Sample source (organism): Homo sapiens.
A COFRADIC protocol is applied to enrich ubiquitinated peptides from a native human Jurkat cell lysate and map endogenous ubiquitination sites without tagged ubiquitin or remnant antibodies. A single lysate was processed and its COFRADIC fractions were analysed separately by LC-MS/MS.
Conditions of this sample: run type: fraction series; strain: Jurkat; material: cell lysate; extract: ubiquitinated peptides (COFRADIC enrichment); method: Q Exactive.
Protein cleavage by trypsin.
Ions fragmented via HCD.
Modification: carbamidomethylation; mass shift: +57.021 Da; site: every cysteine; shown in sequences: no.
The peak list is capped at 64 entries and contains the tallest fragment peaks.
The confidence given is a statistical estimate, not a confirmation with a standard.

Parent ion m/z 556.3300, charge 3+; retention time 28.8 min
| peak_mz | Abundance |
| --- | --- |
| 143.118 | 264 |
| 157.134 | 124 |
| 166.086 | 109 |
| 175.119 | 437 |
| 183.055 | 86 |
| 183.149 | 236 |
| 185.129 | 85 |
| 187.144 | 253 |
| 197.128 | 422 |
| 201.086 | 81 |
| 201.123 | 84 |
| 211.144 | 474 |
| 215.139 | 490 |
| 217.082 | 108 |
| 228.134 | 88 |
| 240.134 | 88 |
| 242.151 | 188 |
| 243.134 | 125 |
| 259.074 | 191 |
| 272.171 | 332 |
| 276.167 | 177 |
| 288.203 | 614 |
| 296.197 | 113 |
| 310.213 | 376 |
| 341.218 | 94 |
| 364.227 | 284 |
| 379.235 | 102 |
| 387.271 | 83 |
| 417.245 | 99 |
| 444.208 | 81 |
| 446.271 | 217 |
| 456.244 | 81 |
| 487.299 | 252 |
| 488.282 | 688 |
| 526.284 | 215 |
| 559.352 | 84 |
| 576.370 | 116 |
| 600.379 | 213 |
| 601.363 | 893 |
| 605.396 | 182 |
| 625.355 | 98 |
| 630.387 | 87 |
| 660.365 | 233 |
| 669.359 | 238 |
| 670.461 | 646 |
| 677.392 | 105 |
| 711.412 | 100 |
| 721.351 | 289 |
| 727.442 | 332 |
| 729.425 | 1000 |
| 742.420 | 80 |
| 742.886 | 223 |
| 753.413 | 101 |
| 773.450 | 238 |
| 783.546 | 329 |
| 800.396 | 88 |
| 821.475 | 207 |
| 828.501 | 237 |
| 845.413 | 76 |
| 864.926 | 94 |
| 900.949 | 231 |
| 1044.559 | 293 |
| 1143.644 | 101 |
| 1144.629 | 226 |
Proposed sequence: ITVPLVSEVQIAQ(deam)LR
Match confidence: 0.98
Alternatives: none close
Chemical formula: C75H131N19O23; Calculated mass: 1665.9665 Da; Explained intensity: 58%; Bonds covered: 11 of 14; Source protein: Extended synaptotagmin-2 (ESYT2, A0FGR8); Location: 365-379
Assignments: 175.119 y1, 288.203 y2, 417.245 y3, 488.282 y4, 601.363 y5, 729.425 y6, 828.501 y7, 1044.559 y9, 1143.644 y10, 677.392 y12 2+, 215.139 b2, 197.128 b2-H2O, 296.197 b3-H2O, 605.396 b6-H2O, 821.475 b8-H2O, 187.144 a2, 157.134 int(IA-CO), 183.149 int(PL-CO), 185.129 int(IA), 201.086 int(AQ(deam)), 201.123 int(TV), 211.144 int(PL), 217.082 int(SE), 228.134 int(VQ), 242.151 int(QI), 243.134 int(Q(deam)L), 310.213 int(VPL), 341.218 int(VQI), 444.208 int(SEVQ), 526.284 int(PLVSE), 625.355 int(PLVSEV)